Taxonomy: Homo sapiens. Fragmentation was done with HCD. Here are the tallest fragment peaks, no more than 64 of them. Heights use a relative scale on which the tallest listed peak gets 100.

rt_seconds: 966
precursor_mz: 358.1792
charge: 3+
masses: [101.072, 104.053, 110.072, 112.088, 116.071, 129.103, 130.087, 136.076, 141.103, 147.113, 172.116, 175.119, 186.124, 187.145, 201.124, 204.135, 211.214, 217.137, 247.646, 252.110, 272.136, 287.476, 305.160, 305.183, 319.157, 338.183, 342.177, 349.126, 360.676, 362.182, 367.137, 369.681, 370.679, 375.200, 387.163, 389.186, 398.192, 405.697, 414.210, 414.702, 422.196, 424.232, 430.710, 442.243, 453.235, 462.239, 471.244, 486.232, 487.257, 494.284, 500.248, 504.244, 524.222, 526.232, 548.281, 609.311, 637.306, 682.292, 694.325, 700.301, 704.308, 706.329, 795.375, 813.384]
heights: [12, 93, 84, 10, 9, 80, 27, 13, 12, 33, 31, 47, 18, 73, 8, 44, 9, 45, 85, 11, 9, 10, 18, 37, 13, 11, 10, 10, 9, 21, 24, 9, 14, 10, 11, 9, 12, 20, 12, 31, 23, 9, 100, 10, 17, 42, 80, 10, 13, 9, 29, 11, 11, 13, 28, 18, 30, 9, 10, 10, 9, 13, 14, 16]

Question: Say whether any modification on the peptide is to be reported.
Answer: No.

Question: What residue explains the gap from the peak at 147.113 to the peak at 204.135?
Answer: The spacing of 57.022 matches glycine (G), whose residue mass is 57.021.

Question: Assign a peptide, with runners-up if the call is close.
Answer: MLDRDHTGK (high)

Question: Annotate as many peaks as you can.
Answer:
104.053 imm(M)
110.072 imm(H)
129.103 y(1)-H2O
471.244 y(8) 2+
217.137 a(2)
204.135 y(2)
462.239 y(8)-H2O 2+
305.183 y(3)
147.113 y(1)
414.702 y(7) 2+
500.248 internal-LDRD
130.087 y(1)-NH3
405.697 y(7)-H2O 2+
186.124 y(2)-H2O
387.163 internal-DRD
524.222 internal-DRDH
112.088 imm(R-NH3)
442.243 y(4)
424.232 y(4)-H2O

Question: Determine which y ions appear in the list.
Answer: y1, y2, y3, y4, y7 and y8.

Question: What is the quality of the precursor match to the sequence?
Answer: Calculation gives m/z 358.1783, hence an error of +2.5 ppm.

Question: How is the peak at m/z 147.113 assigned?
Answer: That's y(1) at m/z 147.113, in other words the last residue (K), charge 1+.